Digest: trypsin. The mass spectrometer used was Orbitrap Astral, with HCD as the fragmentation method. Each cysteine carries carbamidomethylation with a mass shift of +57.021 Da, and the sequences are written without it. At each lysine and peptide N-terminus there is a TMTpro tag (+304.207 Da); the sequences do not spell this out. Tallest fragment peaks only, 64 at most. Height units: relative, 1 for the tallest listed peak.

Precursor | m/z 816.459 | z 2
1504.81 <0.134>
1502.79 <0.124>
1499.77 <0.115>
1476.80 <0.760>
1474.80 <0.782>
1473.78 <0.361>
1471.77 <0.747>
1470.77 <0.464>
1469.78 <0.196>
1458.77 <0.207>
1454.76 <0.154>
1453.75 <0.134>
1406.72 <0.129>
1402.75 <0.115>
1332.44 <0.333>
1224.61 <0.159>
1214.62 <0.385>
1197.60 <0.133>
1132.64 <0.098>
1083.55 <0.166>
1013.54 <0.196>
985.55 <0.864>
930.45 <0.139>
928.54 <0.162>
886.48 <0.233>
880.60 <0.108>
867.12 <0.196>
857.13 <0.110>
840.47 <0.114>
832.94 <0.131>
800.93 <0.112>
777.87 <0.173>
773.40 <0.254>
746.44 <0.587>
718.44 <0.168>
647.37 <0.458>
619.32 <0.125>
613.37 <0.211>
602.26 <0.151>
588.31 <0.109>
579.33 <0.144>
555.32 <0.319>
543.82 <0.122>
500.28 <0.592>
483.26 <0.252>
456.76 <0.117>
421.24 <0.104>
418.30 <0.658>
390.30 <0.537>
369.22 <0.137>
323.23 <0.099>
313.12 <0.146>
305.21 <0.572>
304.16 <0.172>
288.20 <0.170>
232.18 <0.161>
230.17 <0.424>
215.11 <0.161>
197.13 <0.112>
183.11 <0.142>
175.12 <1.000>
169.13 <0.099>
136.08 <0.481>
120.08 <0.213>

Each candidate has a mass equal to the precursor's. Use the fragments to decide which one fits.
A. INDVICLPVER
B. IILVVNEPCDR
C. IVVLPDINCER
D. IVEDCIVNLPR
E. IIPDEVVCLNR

A
Match counts for b and y ions: 12 for A, 3 for B, 4 for C, 3 for D and 3 for E.

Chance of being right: 0.99
Peak identities: 175.12 -> y1+; 304.16 -> y2+; 305.21 -> intact tag; 390.30 -> a1+; 418.30 -> b1+; 483.26 -> y4-NH3+; 500.28 -> y4+; 613.37 -> y5+; 647.37 -> b3+; 746.44 -> b4+; 773.40 -> y6+; 886.48 -> y7+; 985.55 -> y8+; 1083.55 -> y9-NH3+; 1132.64 -> b7+; 1197.60 -> y10-NH3+; 1214.62 -> y10+